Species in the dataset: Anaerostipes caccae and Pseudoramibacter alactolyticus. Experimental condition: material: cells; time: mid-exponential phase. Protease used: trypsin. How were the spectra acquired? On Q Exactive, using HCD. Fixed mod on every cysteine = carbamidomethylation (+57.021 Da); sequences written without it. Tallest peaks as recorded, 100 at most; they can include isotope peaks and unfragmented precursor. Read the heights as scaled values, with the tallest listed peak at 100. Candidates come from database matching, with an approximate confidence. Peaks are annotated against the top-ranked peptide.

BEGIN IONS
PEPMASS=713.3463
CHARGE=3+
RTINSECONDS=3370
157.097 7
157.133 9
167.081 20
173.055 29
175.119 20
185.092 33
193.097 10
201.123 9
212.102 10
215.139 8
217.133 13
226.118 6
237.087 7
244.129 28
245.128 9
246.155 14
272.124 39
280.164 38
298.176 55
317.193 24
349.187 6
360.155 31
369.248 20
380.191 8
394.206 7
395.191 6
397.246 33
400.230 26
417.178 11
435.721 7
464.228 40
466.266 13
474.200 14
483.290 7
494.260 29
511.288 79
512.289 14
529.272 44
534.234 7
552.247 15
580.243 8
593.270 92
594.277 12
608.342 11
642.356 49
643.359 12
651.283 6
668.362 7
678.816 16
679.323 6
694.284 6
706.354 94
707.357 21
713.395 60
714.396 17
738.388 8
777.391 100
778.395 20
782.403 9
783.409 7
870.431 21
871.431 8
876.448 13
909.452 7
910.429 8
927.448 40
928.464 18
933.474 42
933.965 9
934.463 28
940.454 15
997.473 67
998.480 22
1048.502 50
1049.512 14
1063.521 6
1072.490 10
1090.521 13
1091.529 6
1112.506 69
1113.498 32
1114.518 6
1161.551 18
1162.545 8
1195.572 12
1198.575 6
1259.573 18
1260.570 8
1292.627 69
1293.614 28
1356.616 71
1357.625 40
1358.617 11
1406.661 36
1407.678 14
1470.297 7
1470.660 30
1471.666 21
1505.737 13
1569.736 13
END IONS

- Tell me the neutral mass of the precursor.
  A neutral mass of 2137.017 Da follows from (m/z − 1.00728) × 3.

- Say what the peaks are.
  175.119: y1 +R, 246.155: y2 +A, 317.193: y3 +A, 464.228: y4 +M(+15.99), 593.270: y5 +E, 706.354: y6 +L, 777.391: y7 +A, 940.454: y8 +Y, 997.473: y9 +G, 1112.506: y10 +D, 1259.573: y11 +F, 1356.616: y12 +P, 678.816: y12++, 1470.660: y13 +N, 1569.736: y14 +V, 173.055: b2 +DG, 272.124: b3 +V, 668.362: b7, 782.403: b8 +N, 1198.575: b12, 400.230: y4-CH4SO, 529.272: y5-CH4SO, 642.356: y6-CH4SO, 713.395: y7-CH4SO, 380.191: y7-H2O++, 933.474: y9-CH4SO, 1048.502: y10-CH4SO, 1195.572: y11-CH4SO, 1292.627: y12-CH4SO, 1406.661: y13-CH4SO, 1505.737: y14-CH4SO, 244.129: a3, 157.097: int. GV, 167.081: int. PS-H2O, 185.092: int. PS, 201.123: int. SI, 212.102: int. NP, 217.133: int. PF-CO, 245.128: int. PF, 280.164: int. PSI-H2O, 298.176: int. PSI, 360.155: int. PFD, 397.246: int. VPSI, 417.178: int. PFDG, 474.200: int. NPFD, 511.288: int. PSIVN, 580.243: int. PFDGY, 608.342: int. PSIVNP, 512.289: int. PSIVN isotope, 594.277: y5 isotope, 643.359: y6-CH4SO isotope, 679.323: y12++ isotope, 707.357: y6 isotope, 714.396: y7-CH4SO isotope, 778.395: y7 isotope, 783.409: b8 isotope, 998.480: y9 isotope, 1049.512: y10-CH4SO isotope, 1260.570: y11 isotope, 1357.625: y12 isotope, 1471.666: y13 isotope

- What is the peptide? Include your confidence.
  1. DGVPSIVNPFDGYALEM(+15.99)AAR - 0.99

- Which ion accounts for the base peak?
  m/z 777.391 is assigned as y7, that is, the last 7 residues (ALEMAAR), charge 1+.

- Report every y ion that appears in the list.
  y1, y2, y3, y4, y5, y6, y7, y8, y9, y10, y11, y12, y13 and y14.